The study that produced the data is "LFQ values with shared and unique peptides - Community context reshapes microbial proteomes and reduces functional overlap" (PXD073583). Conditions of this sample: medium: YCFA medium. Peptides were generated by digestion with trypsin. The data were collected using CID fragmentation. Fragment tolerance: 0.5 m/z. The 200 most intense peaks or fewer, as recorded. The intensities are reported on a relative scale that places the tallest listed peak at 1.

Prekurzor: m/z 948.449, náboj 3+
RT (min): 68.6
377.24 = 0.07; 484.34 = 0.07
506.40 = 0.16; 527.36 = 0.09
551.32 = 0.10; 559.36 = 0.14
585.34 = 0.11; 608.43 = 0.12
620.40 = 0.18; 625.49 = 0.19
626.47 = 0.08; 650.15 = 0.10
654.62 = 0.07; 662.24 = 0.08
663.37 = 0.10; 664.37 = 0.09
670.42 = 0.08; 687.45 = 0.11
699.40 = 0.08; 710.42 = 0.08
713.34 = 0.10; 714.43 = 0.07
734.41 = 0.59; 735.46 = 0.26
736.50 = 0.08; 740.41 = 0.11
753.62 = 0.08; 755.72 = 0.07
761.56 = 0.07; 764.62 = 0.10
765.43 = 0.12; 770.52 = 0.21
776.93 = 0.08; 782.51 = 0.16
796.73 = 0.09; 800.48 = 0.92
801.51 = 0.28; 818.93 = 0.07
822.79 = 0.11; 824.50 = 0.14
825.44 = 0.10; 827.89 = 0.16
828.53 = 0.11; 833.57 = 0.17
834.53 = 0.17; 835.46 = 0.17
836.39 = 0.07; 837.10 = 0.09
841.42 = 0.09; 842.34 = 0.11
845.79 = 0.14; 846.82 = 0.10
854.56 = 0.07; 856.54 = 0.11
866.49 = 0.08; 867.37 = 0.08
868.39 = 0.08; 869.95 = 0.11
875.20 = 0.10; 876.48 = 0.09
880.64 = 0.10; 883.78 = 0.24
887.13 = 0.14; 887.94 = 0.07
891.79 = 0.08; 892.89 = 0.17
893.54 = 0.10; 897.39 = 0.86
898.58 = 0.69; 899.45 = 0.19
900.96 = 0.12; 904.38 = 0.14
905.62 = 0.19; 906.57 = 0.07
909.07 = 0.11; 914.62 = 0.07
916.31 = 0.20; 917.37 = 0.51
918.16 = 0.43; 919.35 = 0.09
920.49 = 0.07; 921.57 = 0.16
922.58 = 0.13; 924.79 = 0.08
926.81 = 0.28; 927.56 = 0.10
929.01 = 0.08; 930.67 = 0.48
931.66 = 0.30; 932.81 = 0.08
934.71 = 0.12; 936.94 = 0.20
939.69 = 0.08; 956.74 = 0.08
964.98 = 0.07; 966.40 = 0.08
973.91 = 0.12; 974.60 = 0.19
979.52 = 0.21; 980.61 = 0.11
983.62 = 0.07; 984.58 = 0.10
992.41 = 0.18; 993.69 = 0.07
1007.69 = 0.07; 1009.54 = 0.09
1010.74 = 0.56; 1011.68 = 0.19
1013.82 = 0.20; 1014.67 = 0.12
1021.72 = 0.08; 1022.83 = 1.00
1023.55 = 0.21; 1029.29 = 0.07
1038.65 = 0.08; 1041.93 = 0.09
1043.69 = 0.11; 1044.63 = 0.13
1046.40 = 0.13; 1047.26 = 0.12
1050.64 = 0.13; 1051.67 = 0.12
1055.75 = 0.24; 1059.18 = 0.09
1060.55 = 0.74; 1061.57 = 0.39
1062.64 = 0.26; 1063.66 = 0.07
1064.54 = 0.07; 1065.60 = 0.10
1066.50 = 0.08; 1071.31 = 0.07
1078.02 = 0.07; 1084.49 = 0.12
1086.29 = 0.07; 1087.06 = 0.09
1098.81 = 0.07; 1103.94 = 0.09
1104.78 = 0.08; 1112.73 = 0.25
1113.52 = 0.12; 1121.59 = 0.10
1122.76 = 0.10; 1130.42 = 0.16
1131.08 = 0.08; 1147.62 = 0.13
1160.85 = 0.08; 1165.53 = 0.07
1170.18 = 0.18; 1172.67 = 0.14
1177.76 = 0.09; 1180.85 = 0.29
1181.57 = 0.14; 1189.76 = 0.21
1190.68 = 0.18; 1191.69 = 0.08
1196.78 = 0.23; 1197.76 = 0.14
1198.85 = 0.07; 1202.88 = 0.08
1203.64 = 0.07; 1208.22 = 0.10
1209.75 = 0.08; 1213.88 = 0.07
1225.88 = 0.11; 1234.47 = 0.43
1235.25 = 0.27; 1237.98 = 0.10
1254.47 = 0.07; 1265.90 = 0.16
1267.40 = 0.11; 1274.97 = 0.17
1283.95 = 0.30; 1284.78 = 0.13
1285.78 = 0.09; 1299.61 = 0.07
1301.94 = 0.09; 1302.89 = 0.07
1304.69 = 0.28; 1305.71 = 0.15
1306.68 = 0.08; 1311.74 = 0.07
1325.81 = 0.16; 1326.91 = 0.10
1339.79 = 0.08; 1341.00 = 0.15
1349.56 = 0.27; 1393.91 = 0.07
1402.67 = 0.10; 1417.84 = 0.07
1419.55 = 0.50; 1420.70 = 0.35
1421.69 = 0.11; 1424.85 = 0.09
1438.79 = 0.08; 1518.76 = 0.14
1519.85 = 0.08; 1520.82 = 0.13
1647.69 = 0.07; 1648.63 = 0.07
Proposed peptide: LKELTSQPIWEVDDEYYNNEVMK
Confidence: almost certain
Molecular formula: C127H191N29O43S; Calculated mass: 2842.3371 Da; Intensity explained: 38%; Cleavages seen: 15 of 22; Protein's organism: Butyrivibrio fibrisolvens; Observed mass: 2842.325 Da; Order taken from the database: L1-L4, S6-Q7, P8-I9, D14-E15, M22-K23
Fragment matches: 377.24 (y3 +VMK); 506.40 (y4 +E); 620.40 (y5 +N); 734.41 (y6 +N); 897.39 (y7 +Y); 1060.55 (y8 +Y); 1304.69 (y10 +DE); 1419.55 (y11 +D); 710.42 (y11 2+); 1518.76 (y12 +V); 1647.69 (y13 +E); 824.50 (y13 2+); 917.37 (y14 2+ +W); 1022.83 (y16 2+ +PI); 1180.85 (y19 2+ +TSQ); 484.34 (b4); 585.34 (b5 +T); 800.48 (b7 +SQ); 1010.74 (b9 +PI); 1196.78 (b10 +W); 1325.81 (b11 +E); 663.37 (b11 2+); 1424.85 (b12 +V); 770.52 (b13 2+ +D); 1055.75 (b17 2+); 1112.73 (b18 2+ +N); 1234.47 (b20 2+ +NE); 1283.95 (b21 2+ +V); 782.51 (b7-H2O); 993.69 (b9-NH3); 973.91 (y15 2+ or b16 2+); 735.46 (y6 isotope); 801.51 (b7 isotope); 1011.68 (b9 isotope); 1061.57 (y8 isotope); 1197.76 (b10 isotope); 1305.71 (y10 isotope); 1326.91 (b11 isotope); 1420.70 (y11 isotope); 1519.85 (y12 isotope); 1648.63 (y13 isotope)